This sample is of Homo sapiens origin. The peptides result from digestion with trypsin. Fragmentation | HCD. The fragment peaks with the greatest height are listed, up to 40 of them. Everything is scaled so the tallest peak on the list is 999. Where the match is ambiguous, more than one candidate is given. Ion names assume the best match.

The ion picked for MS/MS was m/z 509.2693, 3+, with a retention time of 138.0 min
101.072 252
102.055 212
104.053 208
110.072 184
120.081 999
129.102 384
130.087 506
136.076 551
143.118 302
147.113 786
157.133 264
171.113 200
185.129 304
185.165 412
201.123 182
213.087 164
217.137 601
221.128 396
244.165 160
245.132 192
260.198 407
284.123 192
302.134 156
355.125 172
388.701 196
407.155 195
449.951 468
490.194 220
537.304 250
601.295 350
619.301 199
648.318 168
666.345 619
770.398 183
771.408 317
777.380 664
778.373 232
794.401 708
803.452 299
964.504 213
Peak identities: 101.072 is Q immonium | 102.055 is E immonium | 120.081 is F immonium | 129.102 is y1-H2O | 130.087 is y1-NH3 | 136.076 is Y immonium | 143.118 is internal-GL-CO | 147.113 is y1 | 157.133 is a2 | 171.113 is internal-GL | 185.129 is b2 | 260.198 is y2 | 284.123 is internal-AET-H2O | 302.134 is internal-AET | 388.701 is y6-H2O^2 | 407.155 is internal-ENY | 537.304 is y4 | 601.295 is b6-H2O | 619.301 is b6 | 666.345 is y5 | 777.380 is y6-NH3 | 794.401 is y6 | 964.504 is y8
Peptide: IAETFGLQENYIK
Chance of being right: 0.99
Other candidates: none close
Formula: C70H108N16O22 | Backbone bonds with an ion: 8 of 12 | Protein match: NEDD8 ultimate buster 1 (NUB1, Q9Y5A7) | Residues: 116-128 | Protein's organism: Homo sapiens | Observed mass: 1524.786 Da | Order taken from the database: I1-A2, E3-F5, N10-Y11